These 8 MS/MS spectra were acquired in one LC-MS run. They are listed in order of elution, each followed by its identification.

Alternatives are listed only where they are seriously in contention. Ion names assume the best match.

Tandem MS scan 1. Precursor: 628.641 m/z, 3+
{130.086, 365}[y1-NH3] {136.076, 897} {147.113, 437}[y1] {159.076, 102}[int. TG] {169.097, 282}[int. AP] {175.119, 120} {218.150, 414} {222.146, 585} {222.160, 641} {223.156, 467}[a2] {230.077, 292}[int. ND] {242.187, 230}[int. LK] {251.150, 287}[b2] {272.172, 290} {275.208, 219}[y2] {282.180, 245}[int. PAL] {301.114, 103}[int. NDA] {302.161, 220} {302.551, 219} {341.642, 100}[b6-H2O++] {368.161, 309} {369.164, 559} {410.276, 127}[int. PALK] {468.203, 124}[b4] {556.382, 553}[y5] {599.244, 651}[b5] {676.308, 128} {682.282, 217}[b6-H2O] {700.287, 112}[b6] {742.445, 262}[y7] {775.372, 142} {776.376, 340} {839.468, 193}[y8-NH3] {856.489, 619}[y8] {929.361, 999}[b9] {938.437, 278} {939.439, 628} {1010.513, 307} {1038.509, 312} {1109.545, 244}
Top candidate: HIC[Carbamidomethyl]GMTGDGVNDAPALKK (prob. 99%)

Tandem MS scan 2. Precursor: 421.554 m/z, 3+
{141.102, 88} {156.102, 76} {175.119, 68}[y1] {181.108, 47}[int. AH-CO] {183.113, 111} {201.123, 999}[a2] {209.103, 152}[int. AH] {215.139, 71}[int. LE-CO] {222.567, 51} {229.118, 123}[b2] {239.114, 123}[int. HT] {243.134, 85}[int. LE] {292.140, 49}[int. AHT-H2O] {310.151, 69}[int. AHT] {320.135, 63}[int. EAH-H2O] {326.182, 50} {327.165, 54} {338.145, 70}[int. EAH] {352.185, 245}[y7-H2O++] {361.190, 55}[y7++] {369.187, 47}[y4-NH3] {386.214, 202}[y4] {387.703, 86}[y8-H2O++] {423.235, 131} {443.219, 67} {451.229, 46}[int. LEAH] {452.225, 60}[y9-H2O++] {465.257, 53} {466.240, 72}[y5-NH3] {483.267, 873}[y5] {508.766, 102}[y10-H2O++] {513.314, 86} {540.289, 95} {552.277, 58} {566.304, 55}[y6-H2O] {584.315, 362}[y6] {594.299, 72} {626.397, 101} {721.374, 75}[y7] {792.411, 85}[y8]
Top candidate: DLLEAHTPPGGR (prob. 99%)

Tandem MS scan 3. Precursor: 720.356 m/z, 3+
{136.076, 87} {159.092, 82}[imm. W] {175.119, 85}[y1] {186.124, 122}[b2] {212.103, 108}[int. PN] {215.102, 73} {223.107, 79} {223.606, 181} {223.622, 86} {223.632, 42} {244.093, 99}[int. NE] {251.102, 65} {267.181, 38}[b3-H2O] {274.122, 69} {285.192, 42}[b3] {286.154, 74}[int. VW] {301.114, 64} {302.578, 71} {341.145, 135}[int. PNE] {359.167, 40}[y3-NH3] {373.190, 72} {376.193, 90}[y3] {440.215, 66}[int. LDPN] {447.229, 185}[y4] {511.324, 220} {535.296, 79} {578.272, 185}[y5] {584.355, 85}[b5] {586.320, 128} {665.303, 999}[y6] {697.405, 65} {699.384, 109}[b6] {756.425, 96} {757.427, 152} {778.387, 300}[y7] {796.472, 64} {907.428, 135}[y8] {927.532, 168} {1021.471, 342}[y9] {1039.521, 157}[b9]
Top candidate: GKVWLDPNEVNEISMANSR (prob. 99%)

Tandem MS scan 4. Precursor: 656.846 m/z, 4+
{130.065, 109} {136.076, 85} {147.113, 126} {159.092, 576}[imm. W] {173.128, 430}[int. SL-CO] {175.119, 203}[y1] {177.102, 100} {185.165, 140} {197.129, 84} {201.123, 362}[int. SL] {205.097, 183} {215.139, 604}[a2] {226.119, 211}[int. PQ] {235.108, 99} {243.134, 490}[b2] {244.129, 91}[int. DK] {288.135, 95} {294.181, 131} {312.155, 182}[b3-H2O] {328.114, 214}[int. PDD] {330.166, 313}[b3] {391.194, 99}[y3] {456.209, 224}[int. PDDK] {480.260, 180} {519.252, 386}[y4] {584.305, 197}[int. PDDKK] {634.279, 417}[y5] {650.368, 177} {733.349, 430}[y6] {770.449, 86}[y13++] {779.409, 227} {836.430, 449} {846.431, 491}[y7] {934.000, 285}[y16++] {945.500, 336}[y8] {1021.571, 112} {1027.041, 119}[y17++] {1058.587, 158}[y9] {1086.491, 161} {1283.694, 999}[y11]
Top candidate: LESLEWPDDKKPQIVLVDQSER (prob. 99%)
Source protein: demethylphylloquinone reductase (KK1_040351, A0A151R7B7); Protein's organism: Cajanus cajan

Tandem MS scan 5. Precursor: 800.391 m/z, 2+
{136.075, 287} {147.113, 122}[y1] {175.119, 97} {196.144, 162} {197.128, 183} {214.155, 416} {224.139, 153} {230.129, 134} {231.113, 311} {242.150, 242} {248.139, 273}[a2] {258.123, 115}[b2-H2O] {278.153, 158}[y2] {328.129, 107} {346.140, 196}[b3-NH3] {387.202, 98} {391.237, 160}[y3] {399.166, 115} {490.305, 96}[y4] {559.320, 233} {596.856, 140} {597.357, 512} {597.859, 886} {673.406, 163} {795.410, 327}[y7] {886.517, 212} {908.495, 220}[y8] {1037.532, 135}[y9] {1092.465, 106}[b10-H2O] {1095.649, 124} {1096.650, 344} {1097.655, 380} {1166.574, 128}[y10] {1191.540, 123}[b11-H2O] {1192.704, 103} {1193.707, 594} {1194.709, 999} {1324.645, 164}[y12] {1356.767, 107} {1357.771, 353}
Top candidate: QFSAEEISSMVLMK (prob. 99%)
Source protein: Heat shock cognate 70 kDa protein (KK1_021817, A0A151TME6); Protein's organism: Cajanus cajan

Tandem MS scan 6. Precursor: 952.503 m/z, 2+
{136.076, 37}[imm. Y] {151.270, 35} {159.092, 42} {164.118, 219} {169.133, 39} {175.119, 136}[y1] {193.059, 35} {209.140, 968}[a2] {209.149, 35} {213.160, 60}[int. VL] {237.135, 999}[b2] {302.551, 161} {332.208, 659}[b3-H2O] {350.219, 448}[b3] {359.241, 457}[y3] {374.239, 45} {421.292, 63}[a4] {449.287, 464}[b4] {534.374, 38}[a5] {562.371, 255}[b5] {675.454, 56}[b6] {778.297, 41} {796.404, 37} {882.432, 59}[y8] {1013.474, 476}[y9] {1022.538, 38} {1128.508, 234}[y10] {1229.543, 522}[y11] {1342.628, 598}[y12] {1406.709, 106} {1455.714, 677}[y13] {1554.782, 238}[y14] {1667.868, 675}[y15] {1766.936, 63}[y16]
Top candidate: HVLVILTDMSSYADALR (prob. 99%)

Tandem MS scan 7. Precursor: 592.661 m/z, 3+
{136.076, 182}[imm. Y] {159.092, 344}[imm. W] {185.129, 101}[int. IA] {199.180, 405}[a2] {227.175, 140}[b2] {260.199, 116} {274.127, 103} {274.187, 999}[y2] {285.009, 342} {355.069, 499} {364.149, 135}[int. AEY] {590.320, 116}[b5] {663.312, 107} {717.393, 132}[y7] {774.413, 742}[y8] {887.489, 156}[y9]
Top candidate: IIAEYIWIGGTGIDVR (prob. 90%)
Source protein: Glutamine synthetase (KK1_005408, A0A151U0G8); Protein's organism: Cajanus cajan

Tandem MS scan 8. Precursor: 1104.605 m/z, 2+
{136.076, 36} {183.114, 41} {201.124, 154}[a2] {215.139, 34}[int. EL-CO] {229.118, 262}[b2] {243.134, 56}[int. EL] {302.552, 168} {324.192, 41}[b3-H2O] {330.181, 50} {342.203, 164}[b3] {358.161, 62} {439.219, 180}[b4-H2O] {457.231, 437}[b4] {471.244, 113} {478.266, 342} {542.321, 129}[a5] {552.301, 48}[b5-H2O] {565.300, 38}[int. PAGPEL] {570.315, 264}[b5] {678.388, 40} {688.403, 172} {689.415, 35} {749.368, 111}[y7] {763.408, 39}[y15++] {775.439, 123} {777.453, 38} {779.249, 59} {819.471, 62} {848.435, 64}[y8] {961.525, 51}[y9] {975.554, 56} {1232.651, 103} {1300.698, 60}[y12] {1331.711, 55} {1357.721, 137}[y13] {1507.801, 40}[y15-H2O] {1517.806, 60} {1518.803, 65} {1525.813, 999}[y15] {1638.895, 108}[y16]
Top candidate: EVIDIIPAGPELLVSEGESIK (prob. 99%)
Source protein: Cytochrome f (petA, A0A1D8DAS4); Protein's organism: Cajanus cajan

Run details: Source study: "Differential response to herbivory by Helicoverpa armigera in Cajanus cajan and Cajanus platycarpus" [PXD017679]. Sample species: Cajanus cajan. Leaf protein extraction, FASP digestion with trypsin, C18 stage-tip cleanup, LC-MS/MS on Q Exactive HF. Sample conditions: material: leaf. Enzyme: trypsin. Instrument used: Q Exactive HF.